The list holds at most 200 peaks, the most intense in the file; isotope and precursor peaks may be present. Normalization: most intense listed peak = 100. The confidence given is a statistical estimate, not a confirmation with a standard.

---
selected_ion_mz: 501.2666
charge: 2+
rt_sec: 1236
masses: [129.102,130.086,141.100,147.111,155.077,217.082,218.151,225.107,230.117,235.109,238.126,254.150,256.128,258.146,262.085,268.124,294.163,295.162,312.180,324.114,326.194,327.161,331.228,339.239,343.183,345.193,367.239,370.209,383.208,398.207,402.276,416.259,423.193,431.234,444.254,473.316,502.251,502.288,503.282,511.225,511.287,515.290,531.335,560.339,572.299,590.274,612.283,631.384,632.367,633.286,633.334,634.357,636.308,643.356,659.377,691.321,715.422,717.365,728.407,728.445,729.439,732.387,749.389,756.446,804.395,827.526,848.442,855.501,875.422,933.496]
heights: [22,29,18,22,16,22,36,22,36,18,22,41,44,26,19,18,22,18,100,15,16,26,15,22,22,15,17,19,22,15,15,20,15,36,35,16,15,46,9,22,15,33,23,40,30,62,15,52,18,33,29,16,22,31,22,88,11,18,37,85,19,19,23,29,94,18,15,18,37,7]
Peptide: GDTPASAALAK
How sure: 0.99
Modifications: none | Theoretical neutral mass: 1000.5189 Da | Precursor mass error: -0.3 ppm | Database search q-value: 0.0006 | Species: Mus musculus | Residues whose order the peaks leave open: G1-T3
Peak identities: y1-H2O (129.102), y1-NH3 (130.086), y1 (147.111), y2 (218.151), y3 (331.228), y4 (402.276), y5 (473.316), b6-H2O (511.225), y6 (560.339), y7 (631.384), y8 (728.445), y8 M+1 (729.439)

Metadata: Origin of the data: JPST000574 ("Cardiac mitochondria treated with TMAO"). The sample was sourced from Mus musculus. The study asks whether trimethylamine N-oxide (TMAO), elevated when brown adipose tissue fails in heart failure, impairs cardiac mitochondria. Cardiac mitochondrial fractions from wild-type mice infused with TMAO or PBS were separated by SDS-PAGE; each lane was cut into 7 gel sections and each section digested and injected in duplicate. The sample: run type: fraction series; material: cardiac mitochondria; extract: SDS-PAGE in-gel tryptic digest. Digestion protease: trypsin. The measurements were made on TripleTOF 5600.